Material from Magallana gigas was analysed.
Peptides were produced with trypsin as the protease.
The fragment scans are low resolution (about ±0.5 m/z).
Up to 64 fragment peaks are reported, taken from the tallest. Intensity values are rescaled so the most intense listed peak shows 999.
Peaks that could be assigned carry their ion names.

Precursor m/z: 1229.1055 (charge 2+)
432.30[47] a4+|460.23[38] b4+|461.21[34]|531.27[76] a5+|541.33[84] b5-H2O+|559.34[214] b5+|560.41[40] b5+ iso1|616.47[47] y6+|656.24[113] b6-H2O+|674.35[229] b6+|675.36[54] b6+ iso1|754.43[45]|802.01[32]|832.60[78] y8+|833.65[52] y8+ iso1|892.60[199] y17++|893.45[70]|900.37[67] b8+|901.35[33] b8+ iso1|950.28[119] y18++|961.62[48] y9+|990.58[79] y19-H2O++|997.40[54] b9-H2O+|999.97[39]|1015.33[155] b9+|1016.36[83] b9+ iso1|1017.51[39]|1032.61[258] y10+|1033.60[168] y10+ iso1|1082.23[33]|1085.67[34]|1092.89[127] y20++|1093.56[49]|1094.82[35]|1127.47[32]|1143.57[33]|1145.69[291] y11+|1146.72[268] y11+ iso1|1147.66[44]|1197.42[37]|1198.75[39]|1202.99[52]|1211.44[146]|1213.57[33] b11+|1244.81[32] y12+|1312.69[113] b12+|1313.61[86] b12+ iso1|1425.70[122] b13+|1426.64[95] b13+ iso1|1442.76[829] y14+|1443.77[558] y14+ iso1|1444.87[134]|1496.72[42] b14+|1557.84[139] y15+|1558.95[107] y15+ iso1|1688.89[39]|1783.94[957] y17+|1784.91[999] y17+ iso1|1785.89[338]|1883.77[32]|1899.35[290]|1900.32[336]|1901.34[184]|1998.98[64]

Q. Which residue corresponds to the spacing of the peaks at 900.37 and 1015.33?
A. The observed gap, 114.96, agrees with the residue mass of aspartate (D), 115.03.

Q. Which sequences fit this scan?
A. GTDWVDPEDPTVIAESELLTAAK [almost certain, 99%]

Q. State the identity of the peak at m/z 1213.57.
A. It is b11+ at m/z 1213.57: the first 11 residues (GTDWVDPEDPT), charge 1+.

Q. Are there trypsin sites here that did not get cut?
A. The peptide contains none.